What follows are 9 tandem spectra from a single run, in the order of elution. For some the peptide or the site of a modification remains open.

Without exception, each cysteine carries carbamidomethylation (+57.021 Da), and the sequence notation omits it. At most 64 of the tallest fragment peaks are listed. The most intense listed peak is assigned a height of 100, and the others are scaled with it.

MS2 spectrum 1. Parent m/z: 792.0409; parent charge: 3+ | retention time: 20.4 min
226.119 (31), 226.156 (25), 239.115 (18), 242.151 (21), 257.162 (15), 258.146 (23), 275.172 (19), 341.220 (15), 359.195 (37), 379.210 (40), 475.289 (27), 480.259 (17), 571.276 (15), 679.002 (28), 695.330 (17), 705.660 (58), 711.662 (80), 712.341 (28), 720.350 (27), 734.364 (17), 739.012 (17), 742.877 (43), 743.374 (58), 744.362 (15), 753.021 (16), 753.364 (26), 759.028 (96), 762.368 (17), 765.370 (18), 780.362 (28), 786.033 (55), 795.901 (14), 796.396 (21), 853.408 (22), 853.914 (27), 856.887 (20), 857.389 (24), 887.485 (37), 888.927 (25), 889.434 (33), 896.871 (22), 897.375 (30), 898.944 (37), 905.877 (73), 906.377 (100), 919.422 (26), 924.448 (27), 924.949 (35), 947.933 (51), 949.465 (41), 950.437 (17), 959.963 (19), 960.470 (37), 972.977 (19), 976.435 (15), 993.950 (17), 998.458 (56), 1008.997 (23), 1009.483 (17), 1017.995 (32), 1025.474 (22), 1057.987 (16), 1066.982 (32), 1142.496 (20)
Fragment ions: 275.17 y2+ +QK | 475.29 y4+ +SI | 887.49 y8+ | 720.35 y13++ | 919.42 y17++ | 947.93 y18++ +G | 998.46 y19++ +T | 1066.98 y20++ +H | 711.66 y20+++ | 242.15 b2+ +LQ | 379.21 b3+ +H | 480.26 b4+ +T | 257.16 y2-H2O+ | 258.15 y2-NH3+ | 898.94 y18-H3PO4++ | 949.47 y19-H3PO4++ | 1018.00 y20-H3PO4++ | 1057.99 y20-H2O++ | 695.33 b14-H3PO4++ | 786.03 prec-H2O+++ | 226.12 internal GPA
Likeliest peptide: LQHTGPADDGATRS(ph)PSIDSIQK (0.80); LQHTGPADDGAT(ph)RSPSIDSIQK (0.05)
These differ only in where the modification sits.

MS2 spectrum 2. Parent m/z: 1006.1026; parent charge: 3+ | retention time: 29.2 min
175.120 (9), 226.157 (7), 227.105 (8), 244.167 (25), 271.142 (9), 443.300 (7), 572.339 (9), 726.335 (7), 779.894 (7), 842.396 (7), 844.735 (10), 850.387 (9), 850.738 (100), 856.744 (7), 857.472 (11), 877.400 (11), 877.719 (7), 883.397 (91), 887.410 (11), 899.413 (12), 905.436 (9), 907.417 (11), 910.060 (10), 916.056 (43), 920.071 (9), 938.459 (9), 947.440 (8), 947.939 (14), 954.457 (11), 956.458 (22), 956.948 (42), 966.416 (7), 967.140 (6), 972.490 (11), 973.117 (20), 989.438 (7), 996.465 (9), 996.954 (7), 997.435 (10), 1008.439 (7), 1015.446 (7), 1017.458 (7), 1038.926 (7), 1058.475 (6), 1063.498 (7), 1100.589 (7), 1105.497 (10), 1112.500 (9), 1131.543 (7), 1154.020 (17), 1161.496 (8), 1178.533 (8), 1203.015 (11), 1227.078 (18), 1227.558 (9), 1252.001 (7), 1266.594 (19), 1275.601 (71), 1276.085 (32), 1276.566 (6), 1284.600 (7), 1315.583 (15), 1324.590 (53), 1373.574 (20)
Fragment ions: 244.17 y2+ +PK | 443.30 y4+ +AK | 572.34 y5+ +E | 857.47 y8+ +AVD | 972.49 y9+ +D | 1100.59 y10+ +K | 779.89 y14++ | 1161.50 y20++ | 1373.57 y24++ | 916.06 y24+++ | 271.14 b3+ +AAQ | 996.47 b10+ | 226.16 y2-H2O+ | 1112.50 y20-H3PO4++ | 1324.59 y24-H3PO4++ | 850.39 b9-NH3+
Likeliest peptide: AAQPPTETAES(ph)S(ph)QAEEEKDAVDEAKPK (0.75); AAQPPTET(ph)AES(ph)SQAEEEKDAVDEAKPK (0.05)
These differ only in where the modification sits.

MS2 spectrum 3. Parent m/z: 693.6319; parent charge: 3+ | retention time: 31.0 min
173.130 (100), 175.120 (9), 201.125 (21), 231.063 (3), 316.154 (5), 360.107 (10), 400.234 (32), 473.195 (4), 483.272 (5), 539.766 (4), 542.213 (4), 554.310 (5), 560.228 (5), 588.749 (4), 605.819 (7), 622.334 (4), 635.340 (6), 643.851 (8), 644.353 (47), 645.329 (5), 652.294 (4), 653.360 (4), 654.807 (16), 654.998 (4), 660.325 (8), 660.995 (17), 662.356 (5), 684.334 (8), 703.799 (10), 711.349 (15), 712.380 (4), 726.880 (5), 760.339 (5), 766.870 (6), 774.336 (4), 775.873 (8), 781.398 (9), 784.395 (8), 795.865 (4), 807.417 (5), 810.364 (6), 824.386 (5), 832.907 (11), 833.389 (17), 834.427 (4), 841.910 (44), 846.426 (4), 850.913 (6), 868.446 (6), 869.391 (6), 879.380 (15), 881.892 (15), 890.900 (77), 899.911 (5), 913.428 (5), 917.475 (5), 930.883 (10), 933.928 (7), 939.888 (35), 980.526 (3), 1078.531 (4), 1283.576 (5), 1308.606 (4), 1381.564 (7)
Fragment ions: 175.12 y1+ +R | 400.23 y3+ +PQ | 652.29 y5+ +AT(ph) | 810.36 y7+ +GT | 588.75 y10++ +AKS(ph) | 703.80 y12++ +TE | 760.34 y13++ +I | 939.89 y16++ +DDE | 201.13 b2+ +SI | 316.15 b3+ +D | 560.23 b5+ +DE | 483.27 y4-H3PO4+ | 554.31 y5-H3PO4+ | 712.38 y7-H3PO4+ | 879.38 y8-H3PO4+ | 1078.53 y10-H3PO4+ | 539.77 y10-H3PO4++ | 1308.61 y12-H3PO4+ | 654.81 y12-H3PO4++ | 711.35 y13-H3PO4++ | 775.87 y14-H3PO4++ | 833.39 y15-H3PO4++ | 890.90 y16-H3PO4++ | 930.88 y16-H2O++ | 542.21 b5-H2O+ | 173.13 a2+ | 231.06 internal DD | 360.11 internal DDE | 473.20 internal IDDE
Likeliest peptide: SIDDEITEAKS(ph)GTAT(ph)PQR (0.98)
PTMs: phosphorylation on S11 and phosphorylation on T15 | Order not shown by the fragments: S1-I2, D4-E5, T7-E8, A9-S11, G12-T13, A14-T15, P16-Q17

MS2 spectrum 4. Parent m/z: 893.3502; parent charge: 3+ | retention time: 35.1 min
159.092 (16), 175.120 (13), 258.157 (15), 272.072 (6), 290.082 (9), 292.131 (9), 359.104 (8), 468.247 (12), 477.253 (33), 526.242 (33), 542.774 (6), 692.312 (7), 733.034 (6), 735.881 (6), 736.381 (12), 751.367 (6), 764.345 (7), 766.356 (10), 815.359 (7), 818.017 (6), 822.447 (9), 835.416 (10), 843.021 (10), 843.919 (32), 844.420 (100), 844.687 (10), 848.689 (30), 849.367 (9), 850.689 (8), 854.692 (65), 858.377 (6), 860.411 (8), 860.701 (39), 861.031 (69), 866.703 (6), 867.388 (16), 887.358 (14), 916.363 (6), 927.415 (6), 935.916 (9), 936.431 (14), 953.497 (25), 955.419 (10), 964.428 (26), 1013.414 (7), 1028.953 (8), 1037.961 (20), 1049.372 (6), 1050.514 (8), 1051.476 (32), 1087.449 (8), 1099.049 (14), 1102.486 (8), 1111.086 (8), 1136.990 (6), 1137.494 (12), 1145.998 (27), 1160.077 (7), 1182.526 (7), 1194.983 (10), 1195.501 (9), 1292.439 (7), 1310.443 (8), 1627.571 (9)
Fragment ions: 175.12 y1+ +R | 258.16 y4++ +PSR | 1051.48 y9+ | 526.24 y9++ | 1182.53 y10+ +M | 916.36 y15++ | 1013.41 y17++ +GH | 1194.98 y20++ +SEF | 290.08 b2+ +EC | 1049.37 b9+ | 1310.44 b11+ +TC | 1627.57 b13+ +WM | 953.50 y9-H3PO4+ | 477.25 y9-H3PO4++ | 542.77 y10-H3PO4++ | 766.36 y13-H3PO4++ | 867.39 y15-H3PO4++ | 935.92 y16-H3PO4++ | 964.43 y17-H3PO4++ | 1037.96 y18-H3PO4++ | 1102.49 y19-H3PO4++ | 1146.00 y20-H3PO4++ | 272.07 b2-H2O+ | 359.10 b3-H2O+ | 1292.44 b11-H2O+ | 860.70 prec-H3PO4+++ | 887.36 prec-H2O+++ | 159.09 imm W | 861.03 prec-H3PO4+++ isotope
Likeliest peptide: ECSEFGHSDTCWMPGQSS(ph)PSRR (0.80); ECSEFGHSDTCWMPGQS(ph)SPSRR (0.15)
These differ only in where the modification sits.

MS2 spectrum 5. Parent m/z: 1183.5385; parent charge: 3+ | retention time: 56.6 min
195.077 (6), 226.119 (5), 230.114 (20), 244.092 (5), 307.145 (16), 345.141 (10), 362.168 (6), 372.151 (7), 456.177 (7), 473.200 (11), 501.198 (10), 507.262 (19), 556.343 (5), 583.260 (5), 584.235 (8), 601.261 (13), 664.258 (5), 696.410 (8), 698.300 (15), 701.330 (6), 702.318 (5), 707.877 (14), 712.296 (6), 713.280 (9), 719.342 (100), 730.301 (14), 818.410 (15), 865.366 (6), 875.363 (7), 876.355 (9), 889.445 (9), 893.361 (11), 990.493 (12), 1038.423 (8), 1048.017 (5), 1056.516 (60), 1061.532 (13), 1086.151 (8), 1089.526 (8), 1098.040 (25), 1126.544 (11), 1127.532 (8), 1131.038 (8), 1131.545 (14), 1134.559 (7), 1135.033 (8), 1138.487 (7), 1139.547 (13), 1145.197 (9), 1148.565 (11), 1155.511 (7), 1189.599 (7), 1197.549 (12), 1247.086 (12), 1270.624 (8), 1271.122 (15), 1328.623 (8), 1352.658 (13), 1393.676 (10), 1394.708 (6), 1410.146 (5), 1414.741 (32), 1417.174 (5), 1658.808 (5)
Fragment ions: 307.15 y2+ +CK | 507.26 y4+ +SL | 719.34 y6+ +PD | 818.41 y7+ +V | 889.45 y8+ +A | 990.49 y9+ +T | 1061.53 y10+ +A | 1414.74 y13+ +PQK | 707.88 y13++ | 1658.81 y15+ +ED | 1056.52 y20++ | 1197.55 y22++ +TT(ph) | 1247.09 y23++ +V | 1328.62 y24++ +Y | 1410.15 y25++ +Y | 230.11 b2+ +TQ | 345.14 b3+ +D | 473.20 b4+ +Q | 601.26 b5+ +Q | 730.30 b6+ +E | 893.36 b7+ +Y | 701.33 y6-H2O+ | 702.32 y6-NH3+ | 1048.02 y20-NH3++ | 1098.04 y21-H3PO4++ | 1148.57 y22-H3PO4++ | 456.18 b4-NH3+ | 584.24 b5-NH3+ | 712.30 b6-H2O+ | 713.28 b6-NH3+ | 875.36 b7-H2O+ | 1038.42 b8-H2O+ | 865.37 a7+ | 226.12 internal PQ | 244.09 internal QD | 372.15 internal QDQ | 501.20 internal DQQE
Likeliest peptide: TQDQQEYYVTT(ph)PGAEVEDPQKATAVPDSLCK (0.95)
PTMs: phosphorylation on T11 | Order not shown by the fragments: T1-Q2, T10-T11, P12-V16, E17-D18, P19-K21, P26-D27, S28-L29, C30-K31

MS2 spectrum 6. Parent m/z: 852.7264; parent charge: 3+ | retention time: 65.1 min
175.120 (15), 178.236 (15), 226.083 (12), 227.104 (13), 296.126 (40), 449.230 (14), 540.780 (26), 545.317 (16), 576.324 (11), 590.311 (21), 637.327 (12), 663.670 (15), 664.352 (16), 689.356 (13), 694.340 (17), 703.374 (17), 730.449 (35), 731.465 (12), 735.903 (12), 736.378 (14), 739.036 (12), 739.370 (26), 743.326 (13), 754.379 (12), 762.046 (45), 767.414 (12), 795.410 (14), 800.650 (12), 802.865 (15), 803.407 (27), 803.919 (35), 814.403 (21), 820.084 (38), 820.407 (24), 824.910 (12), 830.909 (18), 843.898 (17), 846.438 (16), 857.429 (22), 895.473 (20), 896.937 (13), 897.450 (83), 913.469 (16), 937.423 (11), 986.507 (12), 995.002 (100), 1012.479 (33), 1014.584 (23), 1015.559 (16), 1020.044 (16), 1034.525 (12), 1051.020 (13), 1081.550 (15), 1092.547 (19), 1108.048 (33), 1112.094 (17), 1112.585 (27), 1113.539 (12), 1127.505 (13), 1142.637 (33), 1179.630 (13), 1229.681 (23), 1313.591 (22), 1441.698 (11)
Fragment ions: 175.12 y1+ +R | 637.33 y5+ | 897.45 y7+ +PY | 449.23 y7++ | 1012.48 y8+ +D | 1127.51 y9+ +D | 1313.59 y10+ +W | 1441.70 y11+ +K | 896.94 y14++ +THL | 995.00 y16++ +PV | 1108.05 y18++ +PE | 739.04 y18+++ | 1051.02 y17-NH3++ | 739.37 y18+++ isotope
Likeliest peptide: SSS(ph)PEPVTHLKWDDPYYDIAR (0.55); S(ph)SSPEPVTHLKWDDPYYDIAR (0.25); SS(ph)SPEPVTHLKWDDPYYDIAR (0.15)
These differ only in where the modification sits.

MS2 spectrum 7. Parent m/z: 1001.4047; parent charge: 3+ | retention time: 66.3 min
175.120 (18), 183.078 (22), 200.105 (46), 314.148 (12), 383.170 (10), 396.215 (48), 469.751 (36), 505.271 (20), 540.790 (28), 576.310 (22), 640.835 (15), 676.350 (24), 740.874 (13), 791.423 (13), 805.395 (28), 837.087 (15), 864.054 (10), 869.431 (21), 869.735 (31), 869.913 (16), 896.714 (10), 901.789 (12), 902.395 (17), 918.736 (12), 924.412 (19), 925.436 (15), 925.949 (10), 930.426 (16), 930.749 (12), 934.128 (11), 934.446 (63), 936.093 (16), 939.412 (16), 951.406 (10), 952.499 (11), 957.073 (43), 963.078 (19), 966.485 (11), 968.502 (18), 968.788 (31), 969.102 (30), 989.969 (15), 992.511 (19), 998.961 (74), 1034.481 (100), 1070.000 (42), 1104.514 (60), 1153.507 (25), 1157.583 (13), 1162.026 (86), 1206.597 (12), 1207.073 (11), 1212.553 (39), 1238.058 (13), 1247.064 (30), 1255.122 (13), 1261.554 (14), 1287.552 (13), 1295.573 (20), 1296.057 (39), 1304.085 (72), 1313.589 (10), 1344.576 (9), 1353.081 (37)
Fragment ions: 175.12 y1+ +R | 791.42 y6+ | 396.22 y6++ | 469.75 y7++ +F | 505.27 y8++ +A | 540.79 y9++ +A | 576.31 y10++ +A | 640.84 y11++ +E | 676.35 y12++ +A | 740.87 y13++ +E | 805.40 y14++ +E | 869.91 y15++ +E | 934.45 y16++ +E | 998.96 y17++ +E | 1034.48 y18++ +A | 1070.00 y19++ +A | 1153.51 y20++ +S(ph) | 200.11 b2+ +AQ | 314.15 b3+ +N | 992.51 y8-NH3+ | 925.44 y16-H2O++ | 1104.51 y20-H3PO4++ | 1162.03 y21-H3PO4++ | 1212.55 y22-H3PO4++ | 1296.06 y23-H3PO4++ | 1353.08 y24-H3PO4++ | 183.08 b2-NH3+ | 383.17 b4-H3PO4+
Likeliest peptide: AQNS(ph)TDS(ph)AAEEEEEAEAAAFPEAYRR (0.95)
PTMs: phosphorylation on S4 and phosphorylation on S7 | Order not shown by the fragments: A1-Q2, S4-D6, P21-R25

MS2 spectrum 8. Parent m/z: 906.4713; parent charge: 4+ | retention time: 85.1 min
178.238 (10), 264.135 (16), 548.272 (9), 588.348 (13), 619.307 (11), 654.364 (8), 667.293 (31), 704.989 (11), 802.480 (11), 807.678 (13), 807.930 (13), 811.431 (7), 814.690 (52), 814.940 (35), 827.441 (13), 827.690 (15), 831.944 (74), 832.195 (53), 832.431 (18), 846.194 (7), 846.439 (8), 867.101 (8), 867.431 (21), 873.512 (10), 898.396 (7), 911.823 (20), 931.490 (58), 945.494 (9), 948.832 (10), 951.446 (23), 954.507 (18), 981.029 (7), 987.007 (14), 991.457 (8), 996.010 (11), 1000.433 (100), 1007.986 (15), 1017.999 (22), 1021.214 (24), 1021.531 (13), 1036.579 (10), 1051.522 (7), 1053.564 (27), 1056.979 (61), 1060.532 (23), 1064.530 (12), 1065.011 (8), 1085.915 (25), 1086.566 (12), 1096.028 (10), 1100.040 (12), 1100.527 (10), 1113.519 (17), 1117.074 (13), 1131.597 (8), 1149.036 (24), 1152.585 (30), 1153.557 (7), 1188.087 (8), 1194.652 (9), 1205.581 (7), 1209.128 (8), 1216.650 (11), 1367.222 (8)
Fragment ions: 588.35 y5+ | 802.48 y7+ +TL | 873.51 y8+ +A | 1036.58 y9+ +Y | 1194.65 y11+ +GT | 654.36 y12++ +I | 981.03 y18++ | 1216.65 y23++ | 811.43 y23+++ | 1367.22 y26++ +STI | 911.82 y26+++ | 954.51 y27+++ +Q | 1021.21 y29+++ +TV | 1053.56 y30+++ +P | 1085.92 y31+++ +P | 814.69 y31++++ | 1064.53 b20++ | 814.94 y31++++ isotope
Likeliest peptide: VTS(ph)PPTVQSTISSSPIHQLSSTIGTYATLSPTKR (0.65); VT(ph)SPPTVQSTISSSPIHQLSSTIGTYATLSPTKR (0.10); VTSPPT(ph)VQSTISSSPIHQLSSTIGTYATLSPTKR (0.05)
These differ only in where the modification sits.

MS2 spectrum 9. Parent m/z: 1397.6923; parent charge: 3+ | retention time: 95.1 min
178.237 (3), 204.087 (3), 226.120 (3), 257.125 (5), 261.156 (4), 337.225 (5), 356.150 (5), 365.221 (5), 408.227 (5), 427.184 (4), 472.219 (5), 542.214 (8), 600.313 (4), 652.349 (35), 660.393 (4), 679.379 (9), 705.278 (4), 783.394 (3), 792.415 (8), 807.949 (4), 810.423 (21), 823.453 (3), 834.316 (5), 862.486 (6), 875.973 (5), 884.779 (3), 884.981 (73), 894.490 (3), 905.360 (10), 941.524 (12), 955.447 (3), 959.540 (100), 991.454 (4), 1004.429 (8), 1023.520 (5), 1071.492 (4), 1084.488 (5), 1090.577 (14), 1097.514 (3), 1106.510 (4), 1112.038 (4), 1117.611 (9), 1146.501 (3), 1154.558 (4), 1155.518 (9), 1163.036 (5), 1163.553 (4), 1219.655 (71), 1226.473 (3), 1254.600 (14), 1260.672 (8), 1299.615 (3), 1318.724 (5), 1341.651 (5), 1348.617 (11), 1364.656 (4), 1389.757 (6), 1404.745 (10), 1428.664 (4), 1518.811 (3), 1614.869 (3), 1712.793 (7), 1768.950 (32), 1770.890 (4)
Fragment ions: 261.16 y2+ +NK | 408.23 y3+ +F | 652.35 y5+ +PF | 862.49 y7+ +PL | 959.54 y8+ +P | 1090.58 y9+ +M | 1260.67 y11+ +GL | 1404.75 y13+ +GS | 1614.87 y15+ +PL | 807.95 y15++ | 1768.95 y17+ +PG | 884.98 y17++ | 941.52 y18++ +I | 472.22 b4+ | 600.31 b5+ +K | 955.45 b8+ +PEE | 1084.49 b9+ +E | 1155.52 b10+ +A | 1254.60 b11+ +V | 1341.65 b12+ +S | 1428.66 b13+ +S | 875.97 y17-H2O++ | 1712.79 b16-H3PO4+ | 991.45 b19-H3PO4++ | 1106.51 b21-H3PO4++ | 1146.50 b21-H2O++ | 1163.04 b22-H3PO4++ | 257.13 internal QQ | 356.15 internal PEE | 365.22 internal IPGP
Likeliest peptide: SQQQKPEEEAVSSSQS(ph)PTATEIPGPLGSGLMPPLPFFNK (0.75); SQQQKPEEEAVSSS(ph)QSPTATEIPGPLGSGLMPPLPFFNK (0.05)
These differ only in where the modification sits.

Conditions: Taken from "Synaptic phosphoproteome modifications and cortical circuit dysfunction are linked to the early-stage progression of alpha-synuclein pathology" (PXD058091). Sampled organism(s): Mus musculus. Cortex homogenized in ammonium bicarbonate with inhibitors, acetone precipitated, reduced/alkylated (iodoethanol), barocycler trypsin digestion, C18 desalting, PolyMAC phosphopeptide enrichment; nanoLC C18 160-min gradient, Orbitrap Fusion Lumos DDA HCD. Conditions of this sample: strain: C57; material: sensorimotor cortex homogenate; treatment: alpha-synuclein preformed fibrils; time: 3 months post-injection; extract: phosphopeptide enrichment (PolyMAC). Peptides were generated by digestion with trypsin. The instrument was Orbitrap Fusion Lumos, and the fragmentation method was HCD.